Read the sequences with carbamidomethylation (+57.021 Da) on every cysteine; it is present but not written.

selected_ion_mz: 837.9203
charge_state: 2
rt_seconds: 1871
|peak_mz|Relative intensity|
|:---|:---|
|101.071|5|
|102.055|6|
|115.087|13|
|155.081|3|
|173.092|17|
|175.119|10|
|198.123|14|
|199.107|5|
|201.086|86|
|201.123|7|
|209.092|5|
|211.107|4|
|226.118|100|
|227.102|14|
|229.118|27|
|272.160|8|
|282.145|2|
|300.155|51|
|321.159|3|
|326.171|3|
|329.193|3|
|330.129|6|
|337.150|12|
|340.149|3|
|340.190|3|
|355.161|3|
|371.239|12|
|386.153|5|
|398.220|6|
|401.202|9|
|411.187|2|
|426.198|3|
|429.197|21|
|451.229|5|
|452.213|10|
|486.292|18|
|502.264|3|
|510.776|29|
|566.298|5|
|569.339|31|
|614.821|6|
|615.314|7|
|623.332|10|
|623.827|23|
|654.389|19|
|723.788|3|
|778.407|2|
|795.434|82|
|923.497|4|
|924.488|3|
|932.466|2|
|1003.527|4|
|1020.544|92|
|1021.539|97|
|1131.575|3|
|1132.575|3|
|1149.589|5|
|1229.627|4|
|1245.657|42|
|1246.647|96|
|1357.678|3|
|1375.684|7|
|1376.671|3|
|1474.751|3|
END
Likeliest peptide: AEVEPQ(deam)PQPEPTPVR
Match probability: 98%
Modifications: deamidation on Q6; Chemical formula: C73H115N19O26; Calculated monoisotopic mass: 1673.8261 Da; Intensity explained: 85%; Backbone bonds with an ion: 10 of 14; Protein match: Glyceraldehyde-3-phosphate dehydrogenase, testis-specific (GAPDHS, O14556); Taxon: Homo sapiens; Measured neutral mass: 1673.826 Da; Order taken from the database: A1-E2, P9-E10, P11-T12, P13-V14
Ion assignments:
226.118  int PQ
1021.539  y9+ isotope
1246.647  y11+
1020.544  y9+
201.086  b2+
795.434  y7+
300.155  b3+
569.339  y5+
510.776  y9++
229.118  int EV
623.827  y11++
429.197  b4+
173.092  a2+
227.102  int EP
198.123  int PQ-CO
371.239  y3+
175.119  y1+
452.213  int PQ(deam)PQ
401.202  a4+
272.160  a3+
201.123  int EV-CO
1375.684  y12+
615.314  y11-NH3++
398.220  y7++
102.055  imm E
614.821  y11-H2O++
199.107  int PT
1149.589  y10+
209.092  int EP-H2O
101.071  imm Q
211.107  int EV-H2O
923.497  y8+
1003.527  y9-NH3+
502.264  y9-NH3++
1357.678  y12-H2O+
355.161  int Q(deam)PQ
1132.575  y10-H2O+ isotope
326.171  int VEP
1474.751  y13+
1131.575  y10-H2O+
282.145  b3-H2O+
778.407  y7-NH3+
411.187  b4-H2O+

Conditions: The biological source of the sample is Homo sapiens. Proteins were cut into peptides with trypsin. Precursors were fragmented using HCD.